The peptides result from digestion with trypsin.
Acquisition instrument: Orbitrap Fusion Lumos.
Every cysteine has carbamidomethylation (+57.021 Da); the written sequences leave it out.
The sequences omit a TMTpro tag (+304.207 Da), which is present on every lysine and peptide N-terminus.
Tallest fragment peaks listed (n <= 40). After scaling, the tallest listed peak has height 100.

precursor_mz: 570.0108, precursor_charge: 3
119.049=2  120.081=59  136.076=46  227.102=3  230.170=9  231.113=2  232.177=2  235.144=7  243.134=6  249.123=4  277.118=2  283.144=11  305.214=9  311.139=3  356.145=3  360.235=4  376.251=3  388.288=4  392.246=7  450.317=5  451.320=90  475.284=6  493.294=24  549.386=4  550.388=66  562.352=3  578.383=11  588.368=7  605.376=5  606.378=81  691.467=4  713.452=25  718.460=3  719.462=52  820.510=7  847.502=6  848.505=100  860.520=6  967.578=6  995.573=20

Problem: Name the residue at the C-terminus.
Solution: K = lysine.

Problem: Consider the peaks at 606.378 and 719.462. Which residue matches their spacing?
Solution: gap=113.084; residue=leucine or isoleucine (L/I); residue mass=113.084

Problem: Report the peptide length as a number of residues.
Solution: The peptide is 9 residues long.

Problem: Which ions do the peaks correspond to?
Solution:
451.32 y1 +K
550.39 y2 +V
713.45 y3 +Y
860.52 y4 +F
392.25 b1 +S
493.29 b2 +T
606.38 b3 +L
719.46 b4 +L
848.51 b5 +E
995.57 b6 +F
475.28 b2-H2O
588.37 b3-H2O
578.38 a3
691.47 a4
820.51 a5
967.58 a6
243.13 internal LE
249.12 internal EF-CO
277.12 internal EF
283.14 internal FY-CO
311.14 internal FY
120.08 imm. F
136.08 imm. Y
305.21 cleaved tag

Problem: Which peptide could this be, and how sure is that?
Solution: STLLEFYVK (0.99)

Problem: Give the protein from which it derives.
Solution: Stalled ribosome sensor GCN1 (Gcn1, E9PVA8), residues 221 to 229.